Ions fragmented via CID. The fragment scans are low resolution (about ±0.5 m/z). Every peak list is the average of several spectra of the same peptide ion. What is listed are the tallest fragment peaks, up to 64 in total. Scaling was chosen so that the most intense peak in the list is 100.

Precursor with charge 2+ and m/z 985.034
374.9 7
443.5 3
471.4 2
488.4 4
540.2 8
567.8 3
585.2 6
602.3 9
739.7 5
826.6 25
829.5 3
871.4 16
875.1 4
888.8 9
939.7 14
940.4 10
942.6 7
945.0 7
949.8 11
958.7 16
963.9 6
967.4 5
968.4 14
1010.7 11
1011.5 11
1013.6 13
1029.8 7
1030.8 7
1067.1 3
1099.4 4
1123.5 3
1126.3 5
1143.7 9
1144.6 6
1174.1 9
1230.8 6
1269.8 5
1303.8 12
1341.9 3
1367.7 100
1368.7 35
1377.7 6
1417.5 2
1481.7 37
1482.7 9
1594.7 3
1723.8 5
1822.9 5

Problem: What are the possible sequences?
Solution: LNFLNPM(ox)LALSFFQAVK (prob. 0.99)

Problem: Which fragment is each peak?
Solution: 471.4 = b4-NH3 | 488.4 = b4 | 585.2 = b5-NH3 | 602.3 = b5 | 739.7 = y6 | 826.6 = y7 | 829.5 = b7-NH3 | 871.4 = y15²⁺ | 939.7 = y8 | 942.6 = b8-NH3 | 1010.7 = y9 | 1013.6 = b9-NH3 | 1030.8 = b9 | 1143.7 = b10 | 1144.6 = b10 iso1 | 1230.8 = b11 | 1367.7 = y12 | 1368.7 = y12 iso1 | 1377.7 = b12 | 1481.7 = y13 | 1482.7 = y13 iso1 | 1822.9 = b16

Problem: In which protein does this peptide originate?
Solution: Mitochondrial translation factor 2 (mtf2, O14204), residues 212 to 228.

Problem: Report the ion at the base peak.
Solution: m/z 1367.7 is assigned as y12, that is, the last 12 residues (PMLALSFFQAVK), charge 1+.

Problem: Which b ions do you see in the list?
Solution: b4, b5, b9, b10, b11, b12 and b16.

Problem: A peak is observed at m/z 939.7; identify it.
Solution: That peak, m/z 939.7, is y8: the last 8 residues (LSFFQAVK), charge 1+.